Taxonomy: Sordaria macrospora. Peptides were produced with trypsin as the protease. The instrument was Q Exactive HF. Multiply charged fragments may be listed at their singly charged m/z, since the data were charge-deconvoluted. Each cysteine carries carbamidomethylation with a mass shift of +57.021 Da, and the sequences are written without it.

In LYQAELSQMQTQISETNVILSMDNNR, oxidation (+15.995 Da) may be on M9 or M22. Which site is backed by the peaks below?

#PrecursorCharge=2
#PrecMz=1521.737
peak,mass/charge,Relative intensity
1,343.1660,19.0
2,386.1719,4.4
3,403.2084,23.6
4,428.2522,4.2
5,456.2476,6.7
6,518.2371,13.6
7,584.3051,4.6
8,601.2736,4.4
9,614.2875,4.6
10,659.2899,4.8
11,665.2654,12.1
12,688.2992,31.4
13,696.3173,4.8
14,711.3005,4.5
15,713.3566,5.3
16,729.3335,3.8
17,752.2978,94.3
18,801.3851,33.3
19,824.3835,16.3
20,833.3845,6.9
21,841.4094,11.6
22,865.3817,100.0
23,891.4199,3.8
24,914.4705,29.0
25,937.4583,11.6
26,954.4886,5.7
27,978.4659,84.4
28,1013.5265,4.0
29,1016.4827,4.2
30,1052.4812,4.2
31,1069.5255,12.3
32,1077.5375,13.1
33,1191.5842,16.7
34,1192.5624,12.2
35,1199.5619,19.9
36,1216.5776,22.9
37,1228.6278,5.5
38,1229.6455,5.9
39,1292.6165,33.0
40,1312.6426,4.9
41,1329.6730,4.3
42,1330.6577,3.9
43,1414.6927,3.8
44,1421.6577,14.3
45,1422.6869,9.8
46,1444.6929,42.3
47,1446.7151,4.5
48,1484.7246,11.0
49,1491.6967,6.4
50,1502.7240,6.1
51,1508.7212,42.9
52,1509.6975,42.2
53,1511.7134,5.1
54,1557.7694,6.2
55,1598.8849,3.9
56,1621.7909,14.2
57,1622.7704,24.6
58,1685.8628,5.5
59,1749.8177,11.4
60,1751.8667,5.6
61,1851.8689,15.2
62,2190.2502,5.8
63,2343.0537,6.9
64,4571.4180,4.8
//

The peptide is LYQAELSQMQTQISETNVILSM(+15.99)DNNR, with the modification on M22. Fits M22, not M9: y6 at 752.2978, y7 at 865.3817 and y8 at 978.4659.

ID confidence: 99%
Annotation:
| m/z | ion |
|---|---|
| 386.1719 | y3-NH3 |
| 403.2084 | y3 |
| 428.2522 | int. TNVI |
| 518.2371 | y4 |
| 665.2654 | y5 |
| 688.2992 | y6-CH4SO |
| 752.2978 | y6 |
| 801.3851 | y7-CH4SO |
| 865.3817 | y7 |
| 914.4705 | y8-CH4SO |
| 978.4659 | y8 |
| 1077.5375 | y9 |
| 1191.5842 | y10 |
| 1192.5624 | b10 |
| 1228.6278 | y11-CH4SO |
| 1292.6165 | y11 |
| 1421.6577 | b12 |
| 1444.6929 | y13-CH4SO |
| 1491.6967 | y13-NH3 |
| 1508.7212 | y13 |
| 1621.7909 | b14 |
| 1749.8177 | y15 |
| 1851.8689 | b16 |